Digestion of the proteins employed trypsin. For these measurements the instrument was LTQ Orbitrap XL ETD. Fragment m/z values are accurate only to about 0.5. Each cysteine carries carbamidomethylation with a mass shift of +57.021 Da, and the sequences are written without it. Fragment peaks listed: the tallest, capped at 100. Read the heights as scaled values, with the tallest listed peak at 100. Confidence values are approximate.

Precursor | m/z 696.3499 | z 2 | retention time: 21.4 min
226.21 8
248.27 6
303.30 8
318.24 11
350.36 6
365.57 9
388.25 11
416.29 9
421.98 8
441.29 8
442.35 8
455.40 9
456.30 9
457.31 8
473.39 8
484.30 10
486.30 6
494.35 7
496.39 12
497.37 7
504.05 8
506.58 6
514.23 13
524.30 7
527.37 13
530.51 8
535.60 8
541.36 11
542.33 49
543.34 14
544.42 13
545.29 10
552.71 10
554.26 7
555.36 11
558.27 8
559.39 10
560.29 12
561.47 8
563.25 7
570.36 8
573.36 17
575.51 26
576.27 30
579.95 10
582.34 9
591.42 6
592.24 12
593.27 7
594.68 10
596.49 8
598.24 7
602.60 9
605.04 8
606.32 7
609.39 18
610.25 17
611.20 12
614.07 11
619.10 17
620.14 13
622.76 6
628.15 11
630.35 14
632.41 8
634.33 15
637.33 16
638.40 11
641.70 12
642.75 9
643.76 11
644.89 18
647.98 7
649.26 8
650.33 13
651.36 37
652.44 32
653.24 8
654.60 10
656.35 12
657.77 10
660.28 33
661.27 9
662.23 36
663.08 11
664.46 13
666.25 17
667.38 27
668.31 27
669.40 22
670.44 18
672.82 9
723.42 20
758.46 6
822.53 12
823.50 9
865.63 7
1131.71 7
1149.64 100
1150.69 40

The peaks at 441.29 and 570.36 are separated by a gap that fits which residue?
The residue matching the gap of 129.07 is glutamate (E), residue mass 129.04.

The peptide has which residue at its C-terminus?
Arginine, symbol R.

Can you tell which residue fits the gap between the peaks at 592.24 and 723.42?
The spacing comes out at 131.18. That corresponds to methionine (M), residue mass 131.04.

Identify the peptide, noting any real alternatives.
NKPTEVMTATGSR 98%

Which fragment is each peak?
m/z 592.24: y6
m/z 723.42: y7
m/z 822.53: y8
m/z 1149.64: y11
m/z 441.29: b4
m/z 570.36: b5
m/z 1131.71: y11-H2O
m/z 226.21: b2-NH3
m/z 651.36: b6-H2O
m/z 542.33: a5
m/z 1150.69: y11 13C

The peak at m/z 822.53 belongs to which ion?
Assignment for m/z 822.53: y8, i.e. the last 8 residues (VMTATGSR), charge 1+.